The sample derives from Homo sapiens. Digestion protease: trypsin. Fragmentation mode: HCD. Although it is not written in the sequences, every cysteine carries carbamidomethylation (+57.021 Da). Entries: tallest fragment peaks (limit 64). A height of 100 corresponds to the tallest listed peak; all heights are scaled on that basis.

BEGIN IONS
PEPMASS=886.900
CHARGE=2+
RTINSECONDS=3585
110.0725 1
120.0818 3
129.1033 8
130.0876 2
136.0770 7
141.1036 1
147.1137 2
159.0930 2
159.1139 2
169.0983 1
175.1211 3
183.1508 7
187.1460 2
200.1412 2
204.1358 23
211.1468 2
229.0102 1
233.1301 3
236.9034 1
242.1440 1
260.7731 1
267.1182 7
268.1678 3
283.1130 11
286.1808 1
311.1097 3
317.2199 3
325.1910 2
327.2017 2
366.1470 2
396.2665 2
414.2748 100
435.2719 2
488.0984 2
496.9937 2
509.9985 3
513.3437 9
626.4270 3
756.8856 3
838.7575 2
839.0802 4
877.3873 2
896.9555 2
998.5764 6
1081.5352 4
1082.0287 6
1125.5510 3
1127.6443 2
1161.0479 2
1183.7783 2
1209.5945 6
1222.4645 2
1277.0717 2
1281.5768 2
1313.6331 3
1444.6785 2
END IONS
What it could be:
1) [+43.0058]-M[+15.9949]HCSAEGEWLVPIGK: fairly confident
Matched intensity: 60%
Bond coverage: 7 of 14
Measured neutral mass: 1771.785 Da
Stretches of unproven order: M1-E6, G7-W9
Annotated peaks:
immonium H 110.0725
y1-H2O+ 129.1033
y1-NH3+ 130.0876
y1+ 147.1137
immonium W 159.0930
PI-CO internal 183.1508
y2+ 204.1358
PI internal 211.1468
PIG internal 268.1678
y3+ 317.2199
y4-H2O+ 396.2665
y4+ 414.2748
y5+ 513.3437
y6+ 626.4270
y9+ 998.5764